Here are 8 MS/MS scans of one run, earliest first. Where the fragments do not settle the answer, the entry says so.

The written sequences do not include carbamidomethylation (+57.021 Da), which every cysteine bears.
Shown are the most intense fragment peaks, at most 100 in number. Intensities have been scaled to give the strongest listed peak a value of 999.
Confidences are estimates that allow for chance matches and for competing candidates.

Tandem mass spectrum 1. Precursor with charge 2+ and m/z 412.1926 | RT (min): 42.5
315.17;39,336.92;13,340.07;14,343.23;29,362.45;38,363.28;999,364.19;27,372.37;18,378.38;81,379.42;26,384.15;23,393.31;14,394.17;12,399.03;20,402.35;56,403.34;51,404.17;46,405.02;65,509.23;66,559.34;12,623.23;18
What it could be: no peptide assigned
Neutral mass: 822.371 Da

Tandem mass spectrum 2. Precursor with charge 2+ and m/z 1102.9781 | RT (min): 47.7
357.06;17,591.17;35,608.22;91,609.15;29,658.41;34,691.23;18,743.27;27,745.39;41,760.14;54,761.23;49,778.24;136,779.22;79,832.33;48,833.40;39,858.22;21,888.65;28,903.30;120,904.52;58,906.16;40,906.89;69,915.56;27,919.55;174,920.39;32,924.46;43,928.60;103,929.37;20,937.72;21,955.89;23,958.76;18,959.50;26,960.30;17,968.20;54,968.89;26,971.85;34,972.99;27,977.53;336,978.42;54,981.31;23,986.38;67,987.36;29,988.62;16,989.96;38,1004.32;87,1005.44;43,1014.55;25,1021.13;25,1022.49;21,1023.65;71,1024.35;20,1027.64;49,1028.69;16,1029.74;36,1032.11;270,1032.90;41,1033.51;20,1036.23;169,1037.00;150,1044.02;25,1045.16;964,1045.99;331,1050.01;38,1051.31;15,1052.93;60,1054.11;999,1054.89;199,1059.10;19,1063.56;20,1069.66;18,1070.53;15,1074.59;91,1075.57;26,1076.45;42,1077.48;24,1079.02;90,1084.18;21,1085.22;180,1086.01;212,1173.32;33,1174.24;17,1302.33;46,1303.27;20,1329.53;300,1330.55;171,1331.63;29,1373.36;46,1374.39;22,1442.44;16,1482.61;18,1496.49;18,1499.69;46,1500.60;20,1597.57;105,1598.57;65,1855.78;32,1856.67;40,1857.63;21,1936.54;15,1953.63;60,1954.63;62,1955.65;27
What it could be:
* NHPGSDTS(ph)PEAEASSGGGGVALK	0.95
Share of listed intensity explained: 48%
Neutral mass: 2203.942 Da
Peak assignments: 591.17 (b(6)-NH3) | 608.22 (b(6)) | 609.15 (b(6) isotope) | 658.41 (y(8)) | 691.23 (b(7)-H2O) | 745.39 (y(9)) | 778.24 (b(8)-H3PO4) | 779.22 (b(8)-H3PO4 isotope) | 832.33 (y(10)) | 858.22 (b(8)-H2O) | 903.30 (y(11)) | 924.46 (b(21)-H3PO4++) | 928.60 (y(21)-H3PO4++ or y(20)++) | 977.53 (y(21)++) | 1004.32 (b(10)-H3PO4) | 1005.44 (b(10)-H3PO4 isotope) | 1014.55 (y(12)-H2O) | 1032.11 (y(12)) | 1054.11 (precursor-H3PO4++) | 1084.18 (b(10)-H2O) | 1085.22 (b(10)-NH3) | 1173.32 (b(11)) | 1174.24 (b(11) isotope) | 1302.33 (b(12)) | 1303.27 (b(12) isotope) | 1329.53 (y(15)) | 1330.55 (y(15) isotope) | 1373.36 (b(13)) | 1374.39 (b(13) isotope) | 1442.44 (b(14)-H2O) | 1499.69 (y(17)-H3PO4) | 1500.60 (y(17)-H3PO4 isotope) | 1597.57 (y(17)) | 1598.57 (y(17) isotope) | 1855.78 (y(21)-H3PO4) | 1953.63 (y(21)) | 1954.63 (y(21) isotope)

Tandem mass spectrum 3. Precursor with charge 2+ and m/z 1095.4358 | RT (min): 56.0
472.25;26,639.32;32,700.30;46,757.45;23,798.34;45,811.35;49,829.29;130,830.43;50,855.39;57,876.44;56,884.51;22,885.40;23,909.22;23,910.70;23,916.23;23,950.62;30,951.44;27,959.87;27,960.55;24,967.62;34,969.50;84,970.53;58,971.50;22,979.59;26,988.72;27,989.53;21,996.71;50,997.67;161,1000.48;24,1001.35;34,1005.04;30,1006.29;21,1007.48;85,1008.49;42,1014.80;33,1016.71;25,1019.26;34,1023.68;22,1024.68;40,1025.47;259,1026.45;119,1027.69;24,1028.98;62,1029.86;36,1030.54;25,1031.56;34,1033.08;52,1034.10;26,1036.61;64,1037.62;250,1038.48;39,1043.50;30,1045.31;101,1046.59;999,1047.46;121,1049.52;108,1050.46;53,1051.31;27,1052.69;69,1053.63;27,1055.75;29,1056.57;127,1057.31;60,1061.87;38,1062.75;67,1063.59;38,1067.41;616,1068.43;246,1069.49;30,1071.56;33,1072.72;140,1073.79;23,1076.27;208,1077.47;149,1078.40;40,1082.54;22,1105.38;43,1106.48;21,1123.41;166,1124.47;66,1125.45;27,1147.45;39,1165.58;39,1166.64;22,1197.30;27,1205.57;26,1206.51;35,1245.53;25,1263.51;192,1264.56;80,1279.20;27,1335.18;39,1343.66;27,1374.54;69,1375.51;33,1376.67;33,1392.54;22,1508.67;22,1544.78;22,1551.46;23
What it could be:
* ASLS(ph)PM(ox)DEPVPDSES(ph)PVEK	0.95
Share of listed intensity explained: 49%
Neutral mass: 2188.857 Da
Peak assignments: 472.25 (y(4)) | 639.32 (y(5)) | 700.30 (b(7)-H3PO4) | 757.45 (y(7)-H3PO4) | 798.34 (b(7)) | 829.29 (b(8)-H3PO4) | 830.43 (b(8)-H3PO4 isotope) | 855.39 (y(7)) | 909.22 (b(8)-H2O) | 969.50 (y(9)-H3PO4) | 1006.29 (b(9)-H2O) | 1007.48 (y(17)-H2O++) | 1025.47 (b(10)-H3PO4) | 1026.45 (b(10)-H3PO4 isotope) | 1046.59 (precursor-H3PO4++) | 1049.52 (y(9)-H2O) | 1067.41 (y(9)) | 1105.38 (b(10)-H2O) | 1106.48 (b(10)-H2O isotope) | 1123.41 (b(10)) | 1124.47 (b(10) isotope) | 1165.58 (y(11)-H3PO4) | 1245.53 (y(11)-H2O) | 1263.51 (y(11)) | 1264.56 (y(11) isotope) | 1374.54 (y(12)-H2O) | 1392.54 (y(12)) | 1551.46 (b(14))

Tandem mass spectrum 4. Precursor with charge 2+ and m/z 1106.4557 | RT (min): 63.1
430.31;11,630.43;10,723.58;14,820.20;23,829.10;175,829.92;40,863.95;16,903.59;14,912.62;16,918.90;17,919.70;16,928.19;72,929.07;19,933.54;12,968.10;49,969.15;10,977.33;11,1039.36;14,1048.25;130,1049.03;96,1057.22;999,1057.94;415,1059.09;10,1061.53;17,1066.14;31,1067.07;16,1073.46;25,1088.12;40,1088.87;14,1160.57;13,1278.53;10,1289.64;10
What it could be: no confident match
Neutral mass: 2210.897 Da

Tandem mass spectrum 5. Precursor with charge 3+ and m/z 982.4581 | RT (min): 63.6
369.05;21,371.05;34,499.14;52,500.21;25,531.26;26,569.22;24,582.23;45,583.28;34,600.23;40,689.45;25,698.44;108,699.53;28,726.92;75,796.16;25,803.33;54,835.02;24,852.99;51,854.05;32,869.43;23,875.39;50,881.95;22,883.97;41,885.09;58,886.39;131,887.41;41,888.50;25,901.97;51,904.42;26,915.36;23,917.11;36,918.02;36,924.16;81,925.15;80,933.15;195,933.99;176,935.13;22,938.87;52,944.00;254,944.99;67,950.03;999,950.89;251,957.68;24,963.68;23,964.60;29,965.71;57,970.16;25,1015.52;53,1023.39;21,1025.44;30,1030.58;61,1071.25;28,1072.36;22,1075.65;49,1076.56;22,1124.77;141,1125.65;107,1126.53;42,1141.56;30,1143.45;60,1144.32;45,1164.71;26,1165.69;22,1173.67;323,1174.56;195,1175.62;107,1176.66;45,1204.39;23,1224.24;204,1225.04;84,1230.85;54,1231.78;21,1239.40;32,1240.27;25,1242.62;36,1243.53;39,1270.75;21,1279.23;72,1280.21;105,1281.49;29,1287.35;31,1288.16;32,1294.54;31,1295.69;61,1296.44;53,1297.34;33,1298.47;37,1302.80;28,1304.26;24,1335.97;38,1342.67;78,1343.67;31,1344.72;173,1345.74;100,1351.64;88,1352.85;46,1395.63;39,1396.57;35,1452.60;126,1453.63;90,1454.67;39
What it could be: unknown
Neutral mass: 2944.352 Da

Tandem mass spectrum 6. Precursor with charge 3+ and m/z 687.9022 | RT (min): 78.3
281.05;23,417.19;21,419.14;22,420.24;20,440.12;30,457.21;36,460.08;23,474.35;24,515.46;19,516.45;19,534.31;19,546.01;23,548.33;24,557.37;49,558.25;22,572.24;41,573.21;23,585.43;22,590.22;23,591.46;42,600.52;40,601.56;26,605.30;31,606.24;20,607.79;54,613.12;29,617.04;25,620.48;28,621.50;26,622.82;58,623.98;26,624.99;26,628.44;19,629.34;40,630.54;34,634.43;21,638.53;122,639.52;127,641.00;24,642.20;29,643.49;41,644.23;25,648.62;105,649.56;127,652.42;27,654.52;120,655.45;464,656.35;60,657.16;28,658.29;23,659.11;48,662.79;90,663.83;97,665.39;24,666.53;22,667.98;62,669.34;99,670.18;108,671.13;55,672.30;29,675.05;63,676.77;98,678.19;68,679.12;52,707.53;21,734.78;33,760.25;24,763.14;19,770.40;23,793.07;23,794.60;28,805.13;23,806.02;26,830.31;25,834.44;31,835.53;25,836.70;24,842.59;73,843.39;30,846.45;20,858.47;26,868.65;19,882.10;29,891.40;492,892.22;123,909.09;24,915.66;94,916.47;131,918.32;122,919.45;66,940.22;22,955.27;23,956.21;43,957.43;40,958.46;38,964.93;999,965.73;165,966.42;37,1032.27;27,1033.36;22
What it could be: none found
Neutral mass: 2060.685 Da

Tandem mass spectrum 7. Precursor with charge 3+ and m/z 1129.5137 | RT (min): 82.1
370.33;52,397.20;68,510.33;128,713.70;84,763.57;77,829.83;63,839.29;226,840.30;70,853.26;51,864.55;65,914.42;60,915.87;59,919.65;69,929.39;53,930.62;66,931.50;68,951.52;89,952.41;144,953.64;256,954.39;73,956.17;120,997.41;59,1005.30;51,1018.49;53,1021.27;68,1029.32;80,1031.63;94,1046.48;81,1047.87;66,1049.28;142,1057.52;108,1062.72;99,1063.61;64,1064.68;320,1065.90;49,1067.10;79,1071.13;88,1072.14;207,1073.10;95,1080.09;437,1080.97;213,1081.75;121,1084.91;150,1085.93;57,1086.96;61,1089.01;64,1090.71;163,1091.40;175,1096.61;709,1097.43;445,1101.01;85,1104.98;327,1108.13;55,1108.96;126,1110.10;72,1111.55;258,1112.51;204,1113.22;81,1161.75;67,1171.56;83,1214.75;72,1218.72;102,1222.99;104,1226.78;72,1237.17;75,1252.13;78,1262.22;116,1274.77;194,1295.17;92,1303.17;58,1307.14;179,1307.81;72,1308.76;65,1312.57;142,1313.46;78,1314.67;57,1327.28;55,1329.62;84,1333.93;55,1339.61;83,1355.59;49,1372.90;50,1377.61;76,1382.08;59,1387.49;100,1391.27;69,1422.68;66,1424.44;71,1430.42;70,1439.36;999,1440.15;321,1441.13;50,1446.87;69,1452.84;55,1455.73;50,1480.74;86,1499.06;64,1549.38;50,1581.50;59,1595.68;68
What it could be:
* DLPAIPGVTSPTSDEPPMQASQSQLPSS(ph)PEDK	0.70
* DLPAIPGVTSPTSDEPPMQASQSQLPS(ph)SPEDK	0.20
The doubt is over which residue is modified.
Neutral mass: 3385.519 Da
Peak assignments for the first candidate: 397.20 (b(4)) | 510.33 (b(5)) | 763.57 (b(8)) | 839.29 (y(7)) | 840.30 (y(7) isotope) | 864.55 (b(9)) | 951.52 (b(10)) | 952.41 (y(8)) | 1018.49 (y(18)++) | 1046.48 (b(21)++) | 1080.09 (y(9)) | 1080.97 (y(9) isotope) | 1096.61 (precursor-H3PO4+++) | 1218.72 (y(22)++ or b(13)-H2O) | 1262.22 (y(23)++) | 1274.77 (b(25)++) | 1312.57 (y(24)++) | 1355.59 (y(13)-H3PO4) | 1439.36 (y(27)++) | 1446.87 (y(28)-H3PO4++) | 1480.74 (b(15))

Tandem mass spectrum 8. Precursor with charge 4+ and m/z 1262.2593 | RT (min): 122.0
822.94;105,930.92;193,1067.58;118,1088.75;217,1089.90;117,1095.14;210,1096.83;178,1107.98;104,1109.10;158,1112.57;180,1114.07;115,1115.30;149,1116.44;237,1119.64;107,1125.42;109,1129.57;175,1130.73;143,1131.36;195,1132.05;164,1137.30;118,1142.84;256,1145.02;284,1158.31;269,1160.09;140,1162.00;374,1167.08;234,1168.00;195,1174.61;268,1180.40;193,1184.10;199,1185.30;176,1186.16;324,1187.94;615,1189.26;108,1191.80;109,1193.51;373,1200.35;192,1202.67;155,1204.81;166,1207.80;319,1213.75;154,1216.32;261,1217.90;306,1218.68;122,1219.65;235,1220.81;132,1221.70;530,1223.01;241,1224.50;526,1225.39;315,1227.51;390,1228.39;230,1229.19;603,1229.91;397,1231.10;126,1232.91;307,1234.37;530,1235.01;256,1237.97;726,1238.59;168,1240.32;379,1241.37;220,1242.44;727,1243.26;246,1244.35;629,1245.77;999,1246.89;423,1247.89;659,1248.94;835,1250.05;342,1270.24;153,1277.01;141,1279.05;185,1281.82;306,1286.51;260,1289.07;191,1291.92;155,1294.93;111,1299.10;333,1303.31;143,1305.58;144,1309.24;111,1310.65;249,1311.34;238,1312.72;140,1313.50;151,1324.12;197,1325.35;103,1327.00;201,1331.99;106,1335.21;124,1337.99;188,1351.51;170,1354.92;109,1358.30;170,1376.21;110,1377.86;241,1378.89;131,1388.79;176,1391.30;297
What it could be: no peptide assigned
Neutral mass: 5045.008 Da

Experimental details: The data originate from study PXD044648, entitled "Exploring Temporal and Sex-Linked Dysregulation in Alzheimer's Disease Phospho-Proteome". The sample is from Mus musculus. Hippocampus lysed in 2% SDS with protease/phosphatase inhibitors, FASP digestion with LysC/trypsin, C18 desalting, TiO2 phosphopeptide enrichment; 300 ng injected, randomized; NanoAcquity UPLC with Orbitrap Elite LC-MS/MS. The proteins underwent trypsin digestion. These are CID spectra acquired on LTQ Orbitrap Elite. Low-resolution MS/MS; allow 0.5 m/z on fragment masses.